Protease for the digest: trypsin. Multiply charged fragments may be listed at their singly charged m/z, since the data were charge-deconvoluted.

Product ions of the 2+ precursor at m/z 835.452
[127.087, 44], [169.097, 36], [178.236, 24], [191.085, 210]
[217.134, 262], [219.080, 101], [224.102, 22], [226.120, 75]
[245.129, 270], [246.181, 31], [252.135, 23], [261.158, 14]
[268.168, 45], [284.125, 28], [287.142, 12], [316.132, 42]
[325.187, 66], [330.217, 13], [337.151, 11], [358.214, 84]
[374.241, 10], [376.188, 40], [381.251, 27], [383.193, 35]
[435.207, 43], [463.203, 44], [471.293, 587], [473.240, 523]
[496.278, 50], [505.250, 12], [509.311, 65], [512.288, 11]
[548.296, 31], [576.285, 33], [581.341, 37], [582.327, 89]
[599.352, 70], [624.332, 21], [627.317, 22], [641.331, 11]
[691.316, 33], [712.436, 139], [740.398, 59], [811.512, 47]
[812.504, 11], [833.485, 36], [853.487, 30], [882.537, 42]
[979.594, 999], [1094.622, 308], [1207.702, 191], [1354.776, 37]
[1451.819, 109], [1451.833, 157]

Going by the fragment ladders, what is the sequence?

The neutral mass is 1668.889 Da for the 2+ precursor at m/z 835.452.

The y-ion series, read from the C-terminus, with a start of 19.018 (water plus a proton):
y2 246.181: +227.163 = a gap (could be K + V, in either order)
y3 374.241: +128.060 = Q
y4 471.293: +97.052 = P
y5 599.352: +128.059 = Q
y6 712.436: +113.084 = L/I
y7 811.512: +99.076 = V
y8 882.537: +71.025 = A
y9 979.594: +97.057 = P
y10 1094.622: +115.028 = D
y11 1207.702: +113.080 = L/I
y12 1354.776: +147.074 = F
y13 1451.819: +97.043 = P
The whole peptide (MH+) lies 218.08 above the last y ion, matching a gap (could be A + M(+15.99), or M + S, in either order)

b ladder, starting at 1.007 for a proton, read from the N-terminus:
b2 219.080: +218.073 = a gap (could be A + M(+15.99), or M + S, in either order)
b3 316.132: +97.052 = P
b4 463.203: +147.071 = F
b5 576.285: +113.082 = L/I
b6 691.316: +115.031 = D

Putting the steps together: [218.073]PFLDPAVLQPQ[227.163]. This is not a full sequence. I and L are not distinguished.

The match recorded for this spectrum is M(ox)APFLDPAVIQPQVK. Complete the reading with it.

218.073 Da is M(ox)A, whose residues add up to 218.073.
227.163 Da is VK, whose residues add up to 227.163.
Calculated mass 1668.891 Da; observed 1668.889 Da.

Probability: 0.99
Fragment annotation: 169.10: int AP | 191.09: a2 | 217.13: int PF-CO | 219.08: b2 | 226.12: int QP | 245.13: int PF | 246.18: y2 | 252.14: b3-CH4SO | 261.16: int FL | 268.17: int PAV | 284.13: int DPA | 316.13: b3 | 325.19: int PQV | 358.21: int PFL | 374.24: y3 | 376.19: int FLD | 381.25: int PAVI | 383.19: int DPAV | 435.21: a4 | 463.20: b4 | 471.29: y4 | 473.24: int PFLD | 509.31: int PAVIQ | 512.29: b5-CH4SO | 576.29: b5 | 582.33: y5-NH3 | 599.35: y5 | 627.32: b6-CH4SO | 641.33: int PFLDPA | 691.32: b6 | 712.44: y6 | 811.51: y7 | 882.54: y8 | 979.59: y9 | 1094.62: y10 | 1207.70: y11 | 1354.78: y12 | 1451.82: y13